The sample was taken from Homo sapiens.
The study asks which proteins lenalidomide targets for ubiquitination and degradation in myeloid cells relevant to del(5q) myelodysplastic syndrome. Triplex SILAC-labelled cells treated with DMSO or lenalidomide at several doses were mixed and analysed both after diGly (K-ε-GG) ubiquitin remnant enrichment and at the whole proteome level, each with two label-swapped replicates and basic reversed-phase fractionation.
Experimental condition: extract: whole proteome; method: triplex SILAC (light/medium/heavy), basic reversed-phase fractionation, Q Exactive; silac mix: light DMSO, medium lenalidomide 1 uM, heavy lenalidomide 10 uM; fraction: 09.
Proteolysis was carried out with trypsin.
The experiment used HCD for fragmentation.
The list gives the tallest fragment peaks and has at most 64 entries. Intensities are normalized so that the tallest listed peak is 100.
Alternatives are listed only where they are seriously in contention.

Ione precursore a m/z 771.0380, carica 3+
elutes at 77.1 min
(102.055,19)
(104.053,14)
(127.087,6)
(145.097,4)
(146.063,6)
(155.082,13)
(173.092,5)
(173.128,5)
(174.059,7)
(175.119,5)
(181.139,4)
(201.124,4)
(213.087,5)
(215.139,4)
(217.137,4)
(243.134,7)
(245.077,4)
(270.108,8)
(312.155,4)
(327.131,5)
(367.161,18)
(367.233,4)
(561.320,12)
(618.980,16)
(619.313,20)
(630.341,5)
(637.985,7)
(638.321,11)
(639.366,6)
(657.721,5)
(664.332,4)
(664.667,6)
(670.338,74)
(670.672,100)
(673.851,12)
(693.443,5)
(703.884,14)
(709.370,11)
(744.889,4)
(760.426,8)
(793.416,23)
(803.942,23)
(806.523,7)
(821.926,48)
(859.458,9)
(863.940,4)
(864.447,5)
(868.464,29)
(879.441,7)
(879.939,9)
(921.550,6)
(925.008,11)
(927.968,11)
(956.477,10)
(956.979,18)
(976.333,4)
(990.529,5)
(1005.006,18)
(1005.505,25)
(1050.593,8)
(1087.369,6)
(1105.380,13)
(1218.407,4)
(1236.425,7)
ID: (+42.01)-MEPGPDGPAASGPAAIREGWFR
Confidence: 99%
Modified residues: acetylation on the N-terminus | Molecular formula: C102H151N29O31S | Monoisotopic mass: 2310.0852 Da | Explained intensity: 61% | Bonds covered: 12 of 21 | Protein: Spermidine synthase (SRM, P19623) | Precursor neutral mass: 2310.092 Da | Stretches of unproven order: G12-F21
Assignments: y1 (175.119) | y11++ (630.341) | y12++ (673.851) | y13++ (709.370) | y14++ (744.889) | y15++ (793.416) | y16++ (821.926) | y17++ (879.441) | y18++ (927.968) | y19++ (956.477) | y19+++ (637.985) | y20++ (1005.006) | y20+++ (670.338) | b1 (174.059) | a1 (146.063) | int. GPD (270.108) | int. GPDG (327.131) | int. PGPD (367.161) | Imm-E (102.055) | Imm-M (104.053) | y19+++ 13C (638.321) | y20+++ 13C (670.672) | y17++ 13C (879.939) | y19++ 13C (956.979) | y20++ 13C (1005.505)